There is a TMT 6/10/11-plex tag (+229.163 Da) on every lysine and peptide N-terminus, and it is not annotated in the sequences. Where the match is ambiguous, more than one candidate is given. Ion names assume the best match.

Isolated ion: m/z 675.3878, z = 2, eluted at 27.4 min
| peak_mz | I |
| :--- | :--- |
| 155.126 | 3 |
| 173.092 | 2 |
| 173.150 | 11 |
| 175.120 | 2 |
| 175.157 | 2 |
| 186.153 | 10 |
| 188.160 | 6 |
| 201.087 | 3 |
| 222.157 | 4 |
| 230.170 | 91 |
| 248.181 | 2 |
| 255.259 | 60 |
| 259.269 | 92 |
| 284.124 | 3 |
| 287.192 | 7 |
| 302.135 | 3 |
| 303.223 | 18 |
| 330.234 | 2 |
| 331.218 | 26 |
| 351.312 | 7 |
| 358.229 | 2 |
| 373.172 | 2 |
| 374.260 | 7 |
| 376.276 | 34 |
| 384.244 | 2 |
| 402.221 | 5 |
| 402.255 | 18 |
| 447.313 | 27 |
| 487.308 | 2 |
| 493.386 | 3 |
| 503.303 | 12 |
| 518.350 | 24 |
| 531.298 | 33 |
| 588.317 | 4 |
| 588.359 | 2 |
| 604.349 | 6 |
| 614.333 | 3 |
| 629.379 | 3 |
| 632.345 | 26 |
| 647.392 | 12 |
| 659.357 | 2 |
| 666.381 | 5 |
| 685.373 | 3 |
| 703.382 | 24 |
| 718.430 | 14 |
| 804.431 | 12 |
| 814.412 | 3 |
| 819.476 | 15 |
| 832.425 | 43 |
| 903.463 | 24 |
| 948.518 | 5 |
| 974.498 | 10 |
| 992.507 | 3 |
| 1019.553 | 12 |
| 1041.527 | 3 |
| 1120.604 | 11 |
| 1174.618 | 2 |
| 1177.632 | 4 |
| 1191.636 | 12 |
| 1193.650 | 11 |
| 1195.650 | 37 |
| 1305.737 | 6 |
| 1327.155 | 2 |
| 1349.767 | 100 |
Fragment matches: 173.09: int(TA) | 201.09: int(AE) | 230.17: whole tag | 284.12: int(AET-H2O) | 302.14: int(AET) | 303.22: a1 | 331.22: b1 | 373.17: int(AETA) | 374.26: a2 | 376.28: y1 | 384.24: b2-H2O | 402.26: b2 | 447.31: y2 | 503.30: a3 | 518.35: y3 | 531.30: b3 | 604.35: a4 | 614.33: b4-H2O | 629.38: y4-H2O | 632.35: b4 | 647.39: y4 | 666.38: p-H2O++ | 685.37: b5-H2O | 703.38: b5 | 718.43: y5 | 804.43: a6 | 814.41: b6-H2O | 819.48: y6 | 832.43: b6 | 903.46: b7 | 948.52: y7 | 974.50: b8 | 1019.55: y8 | 1349.77: p
Best match: TAETAEAAK - very strong
Explained intensity: 66%; Bond coverage: 8 of 8; Precursor neutral mass: 1348.761 Da; Stretches of unproven order: none

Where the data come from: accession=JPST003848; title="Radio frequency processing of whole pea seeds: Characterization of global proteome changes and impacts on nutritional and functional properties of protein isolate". Source species: Lathyrus oleraceus subsp. oleraceus. Conditions of this sample: material: seed protein isolate. Proteins were subjected to digestion with trypsin. Note that the instrument was Q Exactive.